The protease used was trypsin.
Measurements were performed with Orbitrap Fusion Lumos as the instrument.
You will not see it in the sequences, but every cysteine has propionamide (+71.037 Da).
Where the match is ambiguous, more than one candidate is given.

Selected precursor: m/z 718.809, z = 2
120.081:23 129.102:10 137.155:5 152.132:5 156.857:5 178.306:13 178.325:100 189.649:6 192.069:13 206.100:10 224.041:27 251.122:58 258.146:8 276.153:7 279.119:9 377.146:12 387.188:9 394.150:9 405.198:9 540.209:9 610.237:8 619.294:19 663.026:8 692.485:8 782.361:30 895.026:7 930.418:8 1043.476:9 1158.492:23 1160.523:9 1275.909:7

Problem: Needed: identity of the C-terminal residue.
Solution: Residue: lysine (K).

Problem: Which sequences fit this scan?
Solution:
  MFDNFYDVEEK, 0.99

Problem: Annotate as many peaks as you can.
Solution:
276.153 → y2
405.198 → y3
619.294 → y5
782.361 → y6
1043.476 → y8
1158.492 → y9
279.119 → b2
394.150 → b3
129.102 → y1-H2O
258.146 → y2-H2O
387.188 → y3-H2O
251.122 → a2
377.146 → FDN internal
540.209 → DNFY internal
120.081 → imm(F)

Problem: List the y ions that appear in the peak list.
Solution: y2, y3, y5, y6, y8 and y9.

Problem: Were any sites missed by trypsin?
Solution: Count: 0.